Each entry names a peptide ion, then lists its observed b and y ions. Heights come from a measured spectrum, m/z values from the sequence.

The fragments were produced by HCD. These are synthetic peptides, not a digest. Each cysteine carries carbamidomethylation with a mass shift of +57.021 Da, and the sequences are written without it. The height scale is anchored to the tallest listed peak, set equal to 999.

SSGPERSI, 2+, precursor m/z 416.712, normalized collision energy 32
132.102	30	y1
175.071	180	b2
219.134	30	y2
301.169	719	y5^2
329.680	170	y6^2
373.196	30	y7^2
375.235	140	y3
504.278	370	y4
601.330	500	y5
614.289	20	b6
658.352	999	y6
745.384	120	y7

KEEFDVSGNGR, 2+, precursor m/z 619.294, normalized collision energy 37
175.119	250	y1
232.140	112	y2
258.145	125	b2
387.187	62	b3
403.205	187	y4
490.237	487	y5
589.305	999	y6
649.283	50	b5
704.332	537	y7
851.401	637	y8
980.443	974	y9
1109.486	762	y10

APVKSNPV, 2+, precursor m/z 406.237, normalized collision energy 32
118.086	80	y1
169.097	190	b2
215.139	999	y2
268.166	80	b3
329.182	30	y3
370.719	490	y7^2
396.261	60	b4
483.293	40	b5
544.309	210	y5
597.336	400	b6
643.377	290	y6
740.430	80	y7

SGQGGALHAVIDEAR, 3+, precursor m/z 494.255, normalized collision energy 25
145.061	150	b2
175.119	40	y1
246.156	70	y2
273.119	70	b3
302.158	20	y5^2
330.141	30	b4
375.199	50	y3
455.741	110	y8^2
490.226	100	y4
512.283	200	y9^2
547.801	20	y10^2
576.312	160	y11^2
603.310	120	y5
604.823	999	y12^2
618.304	20	b13^2
668.852	150	y13^2
697.363	100	y14^2
702.378	80	y6
773.415	110	y7
910.474	60	y8

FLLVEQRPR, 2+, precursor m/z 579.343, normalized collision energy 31
175.119	360	y1
261.160	999	b2
272.172	370	y2
278.669	420	y4^2
343.191	40	y5^2
374.244	390	b3
392.725	170	y6^2
449.267	529	y7^2
473.312	60	b4
505.809	300	y8^2
556.331	360	y4
602.355	60	b5
685.374	250	y5
784.442	340	y6
886.515	190	b7
897.526	280	y7
983.567	50	b8

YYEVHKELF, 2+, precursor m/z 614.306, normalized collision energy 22
327.134	285	b2
456.177	143	b3
531.766	999	b8^2
532.774	285	y8^2
673.367	285	y5
901.478	428	y7

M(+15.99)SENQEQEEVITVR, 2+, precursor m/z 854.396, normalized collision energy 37
175.119	599	y1
235.075	769	b2
274.187	230	y2
364.117	410	b3
375.235	929	y3
478.160	170	b4
488.319	759	y4
587.388	619	y5
606.219	110	b5
716.430	669	y6
845.473	739	y7
973.531	999	y8
1102.574	889	y9
1230.632	350	y10
1344.675	430	y11
1473.718	40	y12
1560.750	80	y13

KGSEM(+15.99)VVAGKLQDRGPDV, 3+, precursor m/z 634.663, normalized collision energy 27
186.124	400	b2
374.189	100	b7^2
450.233	300	y8^2
514.280	200	y9^2
542.791	300	y10^2
543.289	400	y5
549.234	100	b5
558.808	500	b11^2
578.309	300	y11^2
627.844	300	y12^2
648.302	300	b6
658.315	400	y6
677.378	100	y13^2
680.350	300	b13^2
747.371	300	b7
750.896	200	y14^2
758.401	100	b14^2
786.374	799	y7
818.408	300	b8
858.933	200	y16^2
875.429	300	b9
887.444	999	y17^2
899.458	699	y8
1003.524	200	b10
1084.575	100	y10
1155.612	200	y11

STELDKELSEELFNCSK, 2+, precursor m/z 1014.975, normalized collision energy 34
147.113	214	y1
189.087	309	b2
234.145	428	y2
318.130	809	b3
394.175	844	y3
431.214	262	b4
508.218	999	y4
546.241	238	b5
655.287	690	y5
674.336	178	b6
742.359	95	y12^2
768.371	511	y6
803.378	571	b7
856.414	71	y14^2
897.413	309	y7
916.462	333	b8
920.935	71	y15^2
1003.494	71	b9
1026.456	357	y8
1113.488	642	y9
1132.537	95	b10
1226.572	595	y10
1261.579	143	b11
1355.615	416	y11
1374.663	95	b12
1483.710	202	y12
1598.737	202	y13

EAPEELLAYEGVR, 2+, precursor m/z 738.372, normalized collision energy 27
175.119	30	y1
201.087	40	b2
331.209	80	y3
427.182	10	b4
460.251	80	y4
556.225	20	b5
623.315	250	y5
638.333	999	y11^2
669.309	50	b6
673.851	30	y12^2
694.352	410	y6
782.393	30	b7
807.436	300	y7
853.430	20	b8
920.520	140	y8
1049.563	110	y9
1178.605	40	y10
1275.658	60	y11